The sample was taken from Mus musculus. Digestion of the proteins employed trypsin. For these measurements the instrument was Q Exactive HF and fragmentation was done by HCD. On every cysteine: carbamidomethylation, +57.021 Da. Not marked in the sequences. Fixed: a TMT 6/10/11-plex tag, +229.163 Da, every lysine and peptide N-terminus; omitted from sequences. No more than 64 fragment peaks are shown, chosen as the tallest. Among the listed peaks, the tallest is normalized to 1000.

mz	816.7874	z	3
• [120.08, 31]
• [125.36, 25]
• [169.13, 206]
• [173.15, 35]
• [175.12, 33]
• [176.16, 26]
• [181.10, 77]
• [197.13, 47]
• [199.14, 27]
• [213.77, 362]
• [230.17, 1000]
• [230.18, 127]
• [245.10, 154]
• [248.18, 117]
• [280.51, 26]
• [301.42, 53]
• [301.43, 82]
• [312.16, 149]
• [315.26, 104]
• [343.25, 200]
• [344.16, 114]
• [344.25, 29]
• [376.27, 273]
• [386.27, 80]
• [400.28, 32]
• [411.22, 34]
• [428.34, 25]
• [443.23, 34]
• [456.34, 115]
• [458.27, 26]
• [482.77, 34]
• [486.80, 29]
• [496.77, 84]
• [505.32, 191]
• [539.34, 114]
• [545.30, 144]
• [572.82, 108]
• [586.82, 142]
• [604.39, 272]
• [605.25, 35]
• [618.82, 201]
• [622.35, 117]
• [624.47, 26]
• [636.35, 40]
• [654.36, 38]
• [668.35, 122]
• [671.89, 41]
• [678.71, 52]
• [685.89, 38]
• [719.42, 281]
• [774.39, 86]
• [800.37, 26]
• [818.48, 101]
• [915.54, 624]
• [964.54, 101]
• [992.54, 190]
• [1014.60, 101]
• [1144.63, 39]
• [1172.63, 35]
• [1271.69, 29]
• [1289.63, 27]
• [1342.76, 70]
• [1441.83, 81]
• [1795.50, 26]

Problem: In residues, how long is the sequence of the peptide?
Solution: A total of 18 residues.

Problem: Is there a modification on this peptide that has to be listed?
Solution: Yes. On the peptide: oxidation on M9.

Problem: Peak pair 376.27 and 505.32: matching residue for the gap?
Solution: Gap: 129.05 | Match: glutamate (E) | Residue mass: 129.04

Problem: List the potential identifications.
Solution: RPEGPPEPM(+15.99)VVVPVDVEK
How sure: probable

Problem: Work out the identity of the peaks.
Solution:
230.17	whole tag
915.54	y6
719.42	y4
376.27	y1
604.39	y3
618.82	b9^2
505.32	y2
992.54	b7
312.16	int(PVD)
545.30	b8^2
668.35	b10^2
344.16	int(PM(+15.99)V)
818.48	y5
964.54	a7
1014.60	y7
496.77	b7^2
386.27	b1
1172.63	b9-CH4SO
443.23	int(PM(+15.99)VV)
411.22	int(VPVD)
1271.69	b10-CH4SO
458.27	y6^2

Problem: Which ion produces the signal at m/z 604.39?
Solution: Ion y3 is the peak at m/z 604.39: the last 3 residues (VEK), charge 1+.

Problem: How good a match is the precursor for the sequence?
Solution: The mass error is -3.9 ppm, as the calculated m/z is 816.7906.